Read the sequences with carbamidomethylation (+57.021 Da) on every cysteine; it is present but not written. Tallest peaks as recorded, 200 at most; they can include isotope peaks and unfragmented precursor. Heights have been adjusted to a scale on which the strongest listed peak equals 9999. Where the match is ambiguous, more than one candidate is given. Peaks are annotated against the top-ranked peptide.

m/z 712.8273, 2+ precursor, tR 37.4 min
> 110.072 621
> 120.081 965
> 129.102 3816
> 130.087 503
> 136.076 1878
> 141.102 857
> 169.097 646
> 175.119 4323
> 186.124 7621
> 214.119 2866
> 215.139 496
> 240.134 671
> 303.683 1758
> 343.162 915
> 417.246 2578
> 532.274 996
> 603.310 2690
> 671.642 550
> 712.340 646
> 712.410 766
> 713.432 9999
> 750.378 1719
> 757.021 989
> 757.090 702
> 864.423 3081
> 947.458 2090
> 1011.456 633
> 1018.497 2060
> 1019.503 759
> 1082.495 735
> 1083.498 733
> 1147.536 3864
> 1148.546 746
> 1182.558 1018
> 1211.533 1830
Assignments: y1 = 175.119; y3 = 417.246; y4 = 532.274; y5 = 603.310; y6 = 750.378; y7 = 864.423; y8 = 1011.456; y9 = 1082.495; y10 = 1211.533; b2 = 214.119; b3 = 343.162; y8-CH4SO = 947.458; y9-CH4SO = 1018.497; y10-CH4SO = 1147.536; a2 = 186.124; immonium F = 120.081; y9-CH4SO+i = 1019.503; y9+i = 1083.498; y10-CH4SO+i = 1148.546
Putative IDs:
1) NVEAM(+15.99)NFADIER, probability 0.99
Formula: C59H93N17O22S | Theoretical neutral mass: 1423.6402 Da | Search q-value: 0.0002 | Organism: Homo sapiens | Neutral mass: 1423.640 Da

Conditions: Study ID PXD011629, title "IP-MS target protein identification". Conditions of this sample: material: SDS-PAGE gel band of immunoprecipitate; treatment: immunoprecipitation with monoclonal antibody; extract: antibody pull-down, in-gel digest. Protease for the digest: trypsin. Fragmentation type: HCD.